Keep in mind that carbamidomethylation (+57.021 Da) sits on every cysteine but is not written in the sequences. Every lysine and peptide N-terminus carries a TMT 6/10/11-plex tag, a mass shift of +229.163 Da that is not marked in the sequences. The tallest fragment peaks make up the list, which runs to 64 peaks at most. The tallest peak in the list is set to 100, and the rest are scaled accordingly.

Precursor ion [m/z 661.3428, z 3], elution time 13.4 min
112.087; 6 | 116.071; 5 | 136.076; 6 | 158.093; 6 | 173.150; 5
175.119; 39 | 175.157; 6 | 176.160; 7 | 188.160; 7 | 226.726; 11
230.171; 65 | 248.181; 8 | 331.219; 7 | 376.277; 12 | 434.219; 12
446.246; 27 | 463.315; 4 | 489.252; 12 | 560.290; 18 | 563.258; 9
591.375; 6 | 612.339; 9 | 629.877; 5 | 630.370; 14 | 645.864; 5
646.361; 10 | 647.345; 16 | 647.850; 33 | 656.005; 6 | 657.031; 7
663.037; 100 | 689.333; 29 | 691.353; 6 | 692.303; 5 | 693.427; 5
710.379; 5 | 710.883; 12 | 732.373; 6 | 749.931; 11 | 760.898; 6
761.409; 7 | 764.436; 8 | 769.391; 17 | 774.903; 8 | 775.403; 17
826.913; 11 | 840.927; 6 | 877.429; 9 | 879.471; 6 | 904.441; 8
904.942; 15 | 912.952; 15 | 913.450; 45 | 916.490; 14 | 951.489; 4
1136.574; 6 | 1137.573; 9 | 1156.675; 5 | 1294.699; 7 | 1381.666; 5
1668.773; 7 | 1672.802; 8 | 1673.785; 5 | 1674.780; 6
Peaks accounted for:
mz,ion
175.119,y1
434.219,y3
563.258,y4
692.303,y5
647.345,y8++
331.219,b1
446.246,b2
560.290,b3
689.333,b4
645.864,b7++
710.379,b8++
774.903,b9++
904.441,b11++
158.093,y1-NH3
112.087,imm R-NH3
230.171,whole tag
904.942,b11++ M+1
Call: TDNEPFKEEMQR
Confidence: 0.99
Runners-up: nothing close
Calculated mass: 1980.9981 Da; Precursor error: +4.3 ppm; Share of listed intensity explained: 34%; Cleavages seen: 8 of 11; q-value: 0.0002; Residues whose order the peaks leave open: P5-K7, M10-Q11

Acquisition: Sample: Arabidopsis thaliana. Recorded for this sample: material: whole seedlings. The protease used was trypsin. Spectra from Q Exactive, fragmentation method HCD.